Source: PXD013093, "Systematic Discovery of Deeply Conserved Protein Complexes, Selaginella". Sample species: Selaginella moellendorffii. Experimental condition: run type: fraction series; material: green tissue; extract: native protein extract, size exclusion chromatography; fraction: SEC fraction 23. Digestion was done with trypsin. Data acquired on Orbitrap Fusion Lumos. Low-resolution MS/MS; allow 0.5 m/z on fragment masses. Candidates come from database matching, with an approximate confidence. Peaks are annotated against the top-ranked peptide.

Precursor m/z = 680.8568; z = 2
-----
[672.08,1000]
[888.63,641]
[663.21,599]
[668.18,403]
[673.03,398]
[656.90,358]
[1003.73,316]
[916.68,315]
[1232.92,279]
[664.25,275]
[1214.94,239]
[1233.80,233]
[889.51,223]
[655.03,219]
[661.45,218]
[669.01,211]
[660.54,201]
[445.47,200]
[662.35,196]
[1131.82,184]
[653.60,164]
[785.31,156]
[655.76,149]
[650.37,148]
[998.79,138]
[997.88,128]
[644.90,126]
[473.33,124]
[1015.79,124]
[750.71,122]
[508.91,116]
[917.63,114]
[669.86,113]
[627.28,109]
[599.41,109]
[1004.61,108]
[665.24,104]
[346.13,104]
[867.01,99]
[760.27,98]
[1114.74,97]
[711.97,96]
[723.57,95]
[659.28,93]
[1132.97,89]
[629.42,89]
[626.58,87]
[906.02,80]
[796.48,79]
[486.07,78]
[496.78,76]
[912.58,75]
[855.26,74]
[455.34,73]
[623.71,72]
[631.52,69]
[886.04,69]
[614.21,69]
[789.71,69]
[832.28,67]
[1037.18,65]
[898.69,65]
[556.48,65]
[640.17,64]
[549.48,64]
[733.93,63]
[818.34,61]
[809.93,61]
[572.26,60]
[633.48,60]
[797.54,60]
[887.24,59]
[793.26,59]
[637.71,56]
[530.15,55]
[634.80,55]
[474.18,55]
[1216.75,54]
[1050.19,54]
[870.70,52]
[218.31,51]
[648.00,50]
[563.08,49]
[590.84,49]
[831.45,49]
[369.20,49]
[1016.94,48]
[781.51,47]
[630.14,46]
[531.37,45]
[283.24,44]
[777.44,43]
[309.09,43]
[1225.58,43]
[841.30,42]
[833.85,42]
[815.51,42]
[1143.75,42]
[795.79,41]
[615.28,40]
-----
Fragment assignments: precursor-H2O(2+) 672.08; y9 888.63; y10 1003.73; b9 916.68; y12 1232.92; y12 isotope 1233.80; y9 isotope 889.51; a7 660.54; y4 or a4 445.47; y11 1131.82; b4 473.33; b10 1015.79; b9 isotope 917.63; y10 isotope 1004.61; y11-NH3 1114.74; y11 isotope 1132.97; b4-H2O 455.34; b9-H2O 898.69; y9-H2O 870.70; y2 218.31; b10 isotope 1016.94; b11 1143.75
Rank 1: KTQDGGTEVVQAK (99%)
Modified residues: none
Molecular formula: C56H97N17O22
Intensity explained: 36%
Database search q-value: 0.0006
Neutral mass: 1359.699 Da